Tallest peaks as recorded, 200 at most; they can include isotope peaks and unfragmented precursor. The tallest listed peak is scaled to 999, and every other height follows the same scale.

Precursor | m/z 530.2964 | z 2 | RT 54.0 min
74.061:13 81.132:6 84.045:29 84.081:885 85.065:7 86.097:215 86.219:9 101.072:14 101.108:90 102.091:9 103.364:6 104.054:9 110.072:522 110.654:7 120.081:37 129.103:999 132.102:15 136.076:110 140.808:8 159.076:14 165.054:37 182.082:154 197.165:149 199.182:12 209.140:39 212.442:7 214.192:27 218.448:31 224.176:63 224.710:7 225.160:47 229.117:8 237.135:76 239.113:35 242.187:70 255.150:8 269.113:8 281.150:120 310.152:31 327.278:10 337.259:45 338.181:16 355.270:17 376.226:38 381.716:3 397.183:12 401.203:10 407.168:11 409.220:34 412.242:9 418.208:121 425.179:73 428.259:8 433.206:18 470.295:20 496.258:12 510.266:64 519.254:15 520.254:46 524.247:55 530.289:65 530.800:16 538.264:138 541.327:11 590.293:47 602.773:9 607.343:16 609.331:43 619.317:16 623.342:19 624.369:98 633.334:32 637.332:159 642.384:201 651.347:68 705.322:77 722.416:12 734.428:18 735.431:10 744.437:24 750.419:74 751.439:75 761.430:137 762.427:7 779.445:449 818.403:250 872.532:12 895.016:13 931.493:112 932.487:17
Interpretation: KLLDATHVY (0.99)
Modified residues: none
Monoisotopic mass: 1058.5760 Da
Precursor mass error: +2.1 ppm
Cleavages seen: 8 of 8
Protein: Monocarboxylate transporter 4 (SLC16A3, O15427)
Protein's organism: Homo sapiens
Observed mass: 1058.578 Da
Peak annotations: 182.082 [y1] | 281.150 [y2] | 418.208 [y3] | 519.254 [y4] | 590.293 [y5] | 705.322 [y6] | 818.403 [y7] | 931.493 [y8] | 242.187 [b2] | 355.270 [b3] | 470.295 [b4] | 541.327 [b5] | 642.384 [b6] | 779.445 [b7] | 224.176 [b2-H2O] | 225.160 [b2-NH3] | 337.259 [b3-H2O] | 624.369 [b6-H2O] | 761.430 [b7-H2O] | 381.716 [b7-NH3++] | 101.108 [a1] | 214.192 [a2] | 327.278 [a3] | 209.140 [int(HV-CO)] | 229.117 [int(LD)] | 237.135 [int(HV)] | 239.113 [int(TH)] | 310.152 [int(ATH)] | 338.181 [int(THV)] | 401.203 [int(LDAT)] | 409.220 [int(ATHV)] | 425.179 [int(DATH)] | 74.061 [imm(T)] | 84.081 [imm(K-NH3)] | 86.097 [imm(L/I)] | 110.072 [imm(H)] | 136.076 [imm(Y)] | 762.427 [b7-H2O 13C]

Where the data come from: Origin (species): Homo sapiens. Sample conditions: extract: MHC class I immunoprecipitated peptides. Which protease was used? None; the peptides were measured undigested. Spectra were acquired on orbitrap.